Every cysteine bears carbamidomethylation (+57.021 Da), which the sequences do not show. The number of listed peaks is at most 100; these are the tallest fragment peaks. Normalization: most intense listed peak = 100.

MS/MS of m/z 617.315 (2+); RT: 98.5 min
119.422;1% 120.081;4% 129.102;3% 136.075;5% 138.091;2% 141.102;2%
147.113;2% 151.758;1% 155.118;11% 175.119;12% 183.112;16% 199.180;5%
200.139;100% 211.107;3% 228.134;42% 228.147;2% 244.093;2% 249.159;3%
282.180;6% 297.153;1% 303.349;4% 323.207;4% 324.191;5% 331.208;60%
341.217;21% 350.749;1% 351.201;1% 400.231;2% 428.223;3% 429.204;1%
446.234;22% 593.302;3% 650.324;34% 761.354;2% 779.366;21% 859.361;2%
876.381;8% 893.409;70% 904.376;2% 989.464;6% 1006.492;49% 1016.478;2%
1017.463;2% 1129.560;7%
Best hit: NLLNEGFN(deam)GVR
Match probability: 0.99
Other candidates: nothing close
Molecular formula: C53H84N16O18
Matched intensity: 85%
Bond coverage: 8 of 10
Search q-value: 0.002
Measured neutral mass: 1232.615 Da
Identified fragments:
imm F: 120.081
y1: 175.119
a2: 200.139
b2-NH3: 211.107
b2: 228.134
NE internal: 244.093
y5^2: 297.153
b3-H2O: 323.207
b3-NH3: 324.191
y3: 331.208
b3: 341.217
y4-H2O: 428.223
y4-NH3: 429.204
y4: 446.234
y5: 593.302
y6: 650.324
y7-H2O: 761.354
y7: 779.366
y8-NH3: 876.381
y8: 893.409
y9-NH3: 989.464
y9: 1006.492

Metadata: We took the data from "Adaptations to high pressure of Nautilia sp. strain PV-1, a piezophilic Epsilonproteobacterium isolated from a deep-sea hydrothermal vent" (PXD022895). The sample under study is from Nautilia sp. PV-1. Sample details: strain: PV-1; material: cells; genome: NZ_CP026530. The proteins were cleaved with trypsin. Instrument = Q Exactive HF.